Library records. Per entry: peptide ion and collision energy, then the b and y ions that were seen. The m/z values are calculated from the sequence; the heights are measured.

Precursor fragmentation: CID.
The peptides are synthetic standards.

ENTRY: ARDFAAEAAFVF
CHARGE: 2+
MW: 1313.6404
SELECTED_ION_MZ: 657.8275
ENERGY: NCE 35
[265.155] 0.050 (y2);
[412.223] 0.030 (y3);
[416.701] 0.020 (b8 2+);
[452.220] 0.020 (b9 2+);
[483.260] 0.010 (y4);
[490.241] 0.050 (b4);
[525.754] 0.200 (b10 2+);
[554.297] 0.020 (y5);
[561.278] 0.180 (b5);
[575.288] 1.000 (b11 2+);
[622.309] 0.020 (y11 2+);
[632.315] 0.030 (b6);
[683.340] 0.020 (y6);
[761.358] 0.050 (b7);
[832.395] 0.030 (b8);
[903.432] 0.100 (b9);
[1050.500] 0.170 (b10);
[1149.569] 0.020 (b11)
END

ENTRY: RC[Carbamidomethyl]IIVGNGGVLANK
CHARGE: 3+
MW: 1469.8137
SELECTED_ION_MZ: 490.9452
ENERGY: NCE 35
[147.113] 0.030 (y1);
[215.615] 0.030 (b3 2+);
[223.142] 0.030 (y4 2+);
[261.156] 0.151 (y2);
[272.157] 0.151 (b4 2+);
[272.676] 0.091 (y5 2+);
[321.691] 0.303 (b5 2+);
[329.698] 0.061 (y7 2+);
[332.193] 0.333 (y3);
[350.202] 0.182 (b6 2+);
[386.719] 0.151 (y8 2+);
[407.224] 0.212 (b7 2+);
[415.230] 0.212 (y9 2+);
[430.223] 0.697 (b3);
[435.734] 0.576 (b8 2+);
[445.277] 1.000 (y4);
[464.764] 0.364 (y10 2+);
[513.779] 0.636 (b10 2+);
[521.306] 0.121 (y11 2+);
[543.307] 0.485 (b4);
[544.345] 0.303 (y5);
[570.321] 0.424 (b11 2+);
[601.367] 0.333 (y6);
[605.840] 0.273 (b12 2+);
[642.376] 0.424 (b5);
[658.388] 0.182 (y7);
[662.861] 0.091 (b13 2+);
[699.397] 0.151 (b6);
[772.431] 0.091 (y8);
[813.440] 0.091 (b7);
[829.453] 0.091 (y9);
[927.483] 0.030 (b9);
[928.521] 0.061 (y10)
END

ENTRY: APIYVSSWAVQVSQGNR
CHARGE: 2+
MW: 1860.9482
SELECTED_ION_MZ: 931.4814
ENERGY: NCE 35
[282.181] 0.020 (b3);
[289.162] 0.010 (y2);
[346.183] 0.160 (y3);
[444.238] 0.010 (y8 2+);
[445.245] 0.100 (b4);
[474.242] 0.200 (y4);
[544.313] 0.270 (b5);
[561.274] 1.000 (y5);
[631.345] 0.070 (b6);
[659.829] 0.020 (y12 2+);
[660.342] 0.510 (y6);
[718.377] 0.050 (b7);
[788.401] 0.820 (y7);
[790.894] 0.070 (y14 2+);
[847.436] 0.030 (y15 2+);
[887.469] 0.690 (y8);
[895.963] 0.030 (y16 2+);
[904.456] 0.250 (b8);
[958.506] 0.780 (y9);
[975.493] 0.210 (b9);
[1074.562] 0.340 (b10);
[1144.586] 0.290 (y10);
[1202.620] 0.220 (b11);
[1231.618] 0.280 (y11);
[1301.689] 0.480 (b12);
[1318.650] 0.580 (y12);
[1388.721] 0.100 (b13);
[1417.718] 0.150 (y13);
[1516.779] 0.090 (b14);
[1573.801] 0.020 (b15);
[1580.782] 0.070 (y14);
[1687.844] 0.040 (b16);
[1693.866] 0.020 (y15)
END

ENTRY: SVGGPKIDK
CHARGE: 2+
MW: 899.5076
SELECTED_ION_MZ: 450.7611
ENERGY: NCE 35
[147.113] 0.070 (y1);
[187.108] 0.190 (b2);
[244.129] 0.030 (b3);
[262.140] 0.060 (y2);
[300.689] 0.010 (y5 2+);
[301.151] 0.020 (b4);
[329.200] 0.020 (y6 2+);
[357.711] 0.840 (y7 2+);
[375.224] 0.030 (y3);
[407.245] 0.110 (y8 2+);
[526.298] 0.030 (b6);
[600.372] 0.090 (y5);
[639.382] 0.070 (b7);
[657.393] 0.070 (y6);
[714.414] 1.000 (y7);
[754.409] 0.280 (b8)
END

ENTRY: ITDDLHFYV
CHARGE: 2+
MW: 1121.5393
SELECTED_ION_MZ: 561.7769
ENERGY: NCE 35
[215.139] 0.250 (b2);
[281.150] 0.080 (y2);
[283.142] 0.040 (y4 2+);
[330.166] 0.030 (b3);
[421.706] 0.040 (b7 2+);
[428.218] 0.050 (y3);
[445.193] 0.170 (b4);
[503.237] 0.530 (b8 2+);
[505.235] 0.100 (y8 2+);
[678.361] 0.110 (y5);
[695.336] 0.140 (b6);
[793.388] 0.110 (y6);
[842.404] 0.160 (b7);
[908.415] 1.000 (y7);
[1005.468] 0.290 (b8);
[1009.463] 0.330 (y8)
END

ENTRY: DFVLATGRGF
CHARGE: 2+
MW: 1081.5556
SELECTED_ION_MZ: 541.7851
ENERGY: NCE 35
[166.086] 0.040 (y1);
[223.108] 0.140 (y2);
[263.103] 0.400 (b2);
[269.143] 0.010 (y5 2+);
[304.661] 0.020 (y6 2+);
[361.203] 0.050 (y7 2+);
[362.171] 0.740 (b3);
[379.209] 0.090 (y3);
[410.737] 0.190 (y8 2+);
[430.735] 0.080 (b8 2+);
[436.230] 0.840 (y4);
[459.246] 0.130 (b9 2+);
[475.255] 0.620 (b4);
[484.272] 0.290 (y9 2+);
[537.278] 0.160 (y5);
[546.292] 0.010 (b5);
[608.315] 0.930 (y6);
[647.340] 0.620 (b6);
[704.361] 0.100 (b7);
[721.399] 1.000 (y7);
[820.468] 0.250 (y8);
[860.462] 0.470 (b8);
[917.484] 0.140 (b9)
END

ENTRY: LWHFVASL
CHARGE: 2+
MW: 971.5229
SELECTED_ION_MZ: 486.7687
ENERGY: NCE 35
[219.134] 0.630 (y2);
[290.171] 0.190 (y3);
[300.171] 0.050 (b2);
[377.705] 0.020 (b6 2+);
[389.239] 0.050 (y4);
[421.221] 0.280 (b7 2+);
[430.227] 0.060 (y7 2+);
[437.230] 0.130 (b3);
[536.308] 0.060 (y5);
[584.298] 0.090 (b4);
[673.367] 0.090 (y6);
[683.366] 0.630 (b5);
[754.404] 1.000 (b6);
[841.436] 0.710 (b7);
[859.446] 0.080 (y7)
END

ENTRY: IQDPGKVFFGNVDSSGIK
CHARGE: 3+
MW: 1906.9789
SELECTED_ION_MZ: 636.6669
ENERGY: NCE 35
[242.150] 0.120 (b2);
[357.177] 0.130 (b3);
[443.245] 0.020 (b8 2+);
[491.282] 0.040 (y5);
[512.259] 0.040 (y10 2+);
[516.779] 0.030 (b9 2+);
[545.290] 0.030 (b10 2+);
[585.793] 0.020 (y11 2+);
[602.311] 0.030 (b11 2+);
[606.309] 0.160 (y6);
[651.846] 0.040 (b12 2+);
[705.378] 0.040 (y7);
[709.359] 0.020 (b13 2+);
[727.886] 0.030 (y14 2+);
[738.414] 0.020 (b7);
[776.412] 0.620 (y15 2+);
[819.421] 0.040 (y8);
[824.902] 0.010 (b16 2+);
[833.925] 1.000 (y16 2+);
[876.442] 0.080 (y9);
[885.483] 0.030 (b8);
[897.955] 0.050 (y17 2+);
[1023.511] 0.030 (y10)
END

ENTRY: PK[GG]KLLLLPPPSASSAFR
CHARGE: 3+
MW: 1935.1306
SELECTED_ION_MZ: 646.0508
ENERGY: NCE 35
[340.198] 0.010 (b2);
[404.276] 0.030 (b6 2+);
[411.709] 0.060 (y8 2+);
[460.235] 0.120 (y9 2+);
[460.818] 0.200 (b7 2+);
[468.293] 0.010 (b3);
[508.762] 1.000 (y10 2+);
[509.345] 0.560 (b8 2+);
[557.871] 0.040 (b9 2+);
[565.304] 0.050 (y11 2+);
[567.289] 0.020 (y5);
[581.377] 0.020 (b4);
[606.397] 0.010 (b10 2+);
[621.846] 0.010 (y12 2+);
[638.326] 0.010 (y6);
[678.388] 0.010 (y13 2+);
[694.461] 0.040 (b5);
[725.358] 0.010 (y7);
[728.948] 0.010 (b13 2+);
[734.930] 0.020 (y14 2+);
[807.545] 0.040 (b6);
[822.410] 0.090 (y8);
[919.463] 0.130 (y9);
[920.629] 0.570 (b7);
[1016.516] 0.160 (y10);
[1017.682] 0.060 (b8)
END

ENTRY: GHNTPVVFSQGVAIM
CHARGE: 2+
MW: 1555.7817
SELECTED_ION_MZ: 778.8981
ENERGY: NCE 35
[263.142] 0.090 (y2);
[334.180] 0.030 (y3);
[353.188] 0.020 (b7 2+);
[410.178] 0.080 (b4);
[490.269] 0.030 (y5);
[507.231] 0.030 (b5);
[534.267] 0.020 (b10 2+);
[562.778] 0.030 (b11 2+);
[606.299] 0.110 (b6);
[612.312] 0.090 (b12 2+);
[618.328] 0.060 (y6);
[647.831] 0.320 (b13 2+);
[704.373] 1.000 (b14 2+);
[705.360] 0.460 (y7);
[750.387] 0.790 (y14 2+);
[852.428] 0.400 (y8);
[939.468] 0.050 (b9);
[951.497] 0.090 (y9);
[1050.565] 0.070 (y10);
[1067.527] 0.100 (b10);
[1124.548] 0.030 (b11);
[1147.618] 0.070 (y11);
[1223.617] 0.210 (b12);
[1294.654] 0.180 (b13)
END

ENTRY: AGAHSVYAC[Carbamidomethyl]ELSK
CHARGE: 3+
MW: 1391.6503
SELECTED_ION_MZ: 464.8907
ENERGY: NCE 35
[147.113] 0.050 (y1);
[169.085] 0.010 (b4 2+);
[212.601] 0.030 (b5 2+);
[234.145] 0.160 (y2);
[262.135] 0.060 (b6 2+);
[318.655] 0.350 (y5 2+);
[337.162] 0.040 (b4);
[343.666] 0.440 (b7 2+);
[347.229] 0.190 (y3);
[354.173] 0.500 (y6 2+);
[379.185] 0.570 (b8 2+);
[424.194] 0.050 (b5);
[435.705] 0.800 (y7 2+);
[459.200] 0.120 (b9 2+);
[476.271] 0.370 (y4);
[485.239] 0.050 (y8 2+);
[523.262] 0.460 (b6);
[528.755] 0.040 (y9 2+);
[580.264] 0.120 (b11 2+);
[597.285] 0.060 (y10 2+);
[623.780] 0.240 (b12 2+);
[632.803] 0.170 (y11 2+);
[636.302] 1.000 (y5);
[661.314] 0.350 (y12 2+);
[686.326] 0.430 (b7);
[707.339] 0.800 (y6);
[757.363] 0.200 (b8);
[870.403] 0.190 (y7);
[917.393] 0.010 (b9);
[1046.436] 0.020 (b10)
END